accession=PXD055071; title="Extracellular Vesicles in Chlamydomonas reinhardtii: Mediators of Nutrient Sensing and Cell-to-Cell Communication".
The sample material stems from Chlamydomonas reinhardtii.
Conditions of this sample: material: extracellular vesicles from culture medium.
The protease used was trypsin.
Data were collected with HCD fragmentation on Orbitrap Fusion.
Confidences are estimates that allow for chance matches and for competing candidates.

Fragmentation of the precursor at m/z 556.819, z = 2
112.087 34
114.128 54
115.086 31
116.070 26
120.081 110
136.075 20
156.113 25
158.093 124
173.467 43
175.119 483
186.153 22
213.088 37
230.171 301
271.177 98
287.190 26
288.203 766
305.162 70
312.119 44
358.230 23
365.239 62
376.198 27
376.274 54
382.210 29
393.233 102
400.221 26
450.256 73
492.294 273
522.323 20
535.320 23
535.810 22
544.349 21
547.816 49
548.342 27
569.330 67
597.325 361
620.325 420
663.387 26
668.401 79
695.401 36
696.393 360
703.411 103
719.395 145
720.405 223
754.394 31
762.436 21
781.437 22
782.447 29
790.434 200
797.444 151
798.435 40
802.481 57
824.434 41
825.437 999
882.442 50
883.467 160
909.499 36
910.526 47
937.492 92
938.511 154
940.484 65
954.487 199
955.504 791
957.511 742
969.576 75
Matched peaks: 112.087: immonium R-NH3; 120.081: immonium F; 136.075: immonium Y; 158.093: y1-NH3; 175.119: y1; 230.171: tag ion; 271.177: y2-NH3; 288.203: y2; 365.239: a1; 393.233: b1; 400.221: y3-NH3; 450.256: b2; 547.816: prec-H2O 2+; 569.330: a3; 597.325: b3; 663.387: y5; 668.401: a4; 696.393: b4; 720.405: y6; 797.444: a5; 825.437: b5; 910.526: a6; 938.511: b6
Proposed peptide: [TMT6plex]-YGFVELR, probability 0.99
Matched intensity: 53% | Cleavages seen: 6 of 6 | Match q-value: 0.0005 | Precursor neutral mass: 1111.623 Da